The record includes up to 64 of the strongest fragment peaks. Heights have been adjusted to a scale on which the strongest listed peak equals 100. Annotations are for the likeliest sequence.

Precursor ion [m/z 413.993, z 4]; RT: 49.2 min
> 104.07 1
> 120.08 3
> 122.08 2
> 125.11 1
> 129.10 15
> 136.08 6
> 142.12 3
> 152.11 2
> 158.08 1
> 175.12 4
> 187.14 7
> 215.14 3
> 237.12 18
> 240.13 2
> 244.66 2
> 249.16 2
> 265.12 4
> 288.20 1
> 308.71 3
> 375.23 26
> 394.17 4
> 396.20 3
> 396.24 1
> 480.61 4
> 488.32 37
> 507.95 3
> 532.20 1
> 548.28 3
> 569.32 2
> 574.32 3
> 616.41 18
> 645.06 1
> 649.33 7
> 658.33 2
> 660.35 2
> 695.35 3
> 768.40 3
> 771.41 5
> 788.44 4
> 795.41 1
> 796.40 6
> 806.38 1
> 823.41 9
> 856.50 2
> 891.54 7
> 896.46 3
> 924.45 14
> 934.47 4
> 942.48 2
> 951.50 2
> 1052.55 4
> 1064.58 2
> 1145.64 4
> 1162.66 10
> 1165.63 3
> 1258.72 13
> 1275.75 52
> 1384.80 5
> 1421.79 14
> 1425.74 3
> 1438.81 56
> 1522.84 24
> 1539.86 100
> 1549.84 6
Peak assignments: 120.08 -> immonium F; 136.08 -> immonium Y; 175.12 -> y1; 187.14 -> a2; 215.14 -> b2; 237.12 -> internal TY-CO; 244.66 -> y4++; 265.12 -> internal TY; 288.20 -> y2; 308.71 -> y5++; 375.23 -> y3; 488.32 -> y4; 548.28 -> internal YIRD; 574.32 -> b9-H2O++; 616.41 -> y5; 891.54 -> y7; 1145.64 -> y9-NH3; 1162.66 -> y9; 1165.63 -> b9; 1258.72 -> y10-NH3; 1275.75 -> y10; 1421.79 -> y11-NH3; 1438.81 -> y11; 1522.84 -> y12-NH3; 1539.86 -> y12
Assignment: LTYIRDFQKISLR [99%]
Mods: none | Chemical formula: C76H125N21O20 | Calculated monoisotopic mass: 1651.9410 Da | Explained intensity: 75% | Bond coverage: 10 of 12 | From protein: DNA damage-regulated autophagy modulator protein 2 (DRAM2, Q3ZC48) | Species: Bos taurus | Measured neutral mass: 1651.943 Da

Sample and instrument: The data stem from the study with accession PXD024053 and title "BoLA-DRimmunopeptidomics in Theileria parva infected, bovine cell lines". The sample derives from Bos taurus. Data were acquired on peptides that had not been treated with a protease.